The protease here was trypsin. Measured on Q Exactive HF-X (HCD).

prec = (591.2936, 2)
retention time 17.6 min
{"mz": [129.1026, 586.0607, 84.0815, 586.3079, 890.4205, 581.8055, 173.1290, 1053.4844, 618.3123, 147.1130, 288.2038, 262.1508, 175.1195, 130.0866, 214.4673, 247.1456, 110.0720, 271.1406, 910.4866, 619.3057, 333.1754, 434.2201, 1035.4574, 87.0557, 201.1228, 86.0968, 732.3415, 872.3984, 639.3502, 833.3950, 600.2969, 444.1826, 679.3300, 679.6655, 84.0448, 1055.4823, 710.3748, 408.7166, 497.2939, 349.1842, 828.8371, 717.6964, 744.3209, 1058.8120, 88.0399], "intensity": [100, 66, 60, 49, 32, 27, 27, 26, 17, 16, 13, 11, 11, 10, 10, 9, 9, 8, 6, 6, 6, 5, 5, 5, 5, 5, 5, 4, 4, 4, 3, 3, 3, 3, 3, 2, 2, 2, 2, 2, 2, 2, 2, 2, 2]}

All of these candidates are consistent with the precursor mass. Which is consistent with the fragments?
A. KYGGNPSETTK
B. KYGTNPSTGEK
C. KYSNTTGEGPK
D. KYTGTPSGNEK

It's B: KYGTNPSTGEK. b and y ions matched in the spectrum: 6 for A, 10 for B, 4 for C and 5 for D.

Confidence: secure, 99%
Identified fragments: y(1) +K at 147.1130 | y(3) +GE at 333.1754 | y(4) +T at 434.2201 | y(6) +PS at 618.3123 | y(7) +N at 732.3415 | y(8) +T at 833.3950 | y(9) +G at 890.4205 | y(10) +Y at 1053.4844 | b(3) +KYG at 349.1842 | b(10) at 1035.4574 | y(1)-H2O at 129.1026 | y(1)-NH3 at 130.0866 | y(6)-H2O at 600.2969 | y(9)-H2O at 872.3984 | E-H2O immonium at 84.0448 | K-NH3 immonium at 84.0815 | N immonium at 87.0557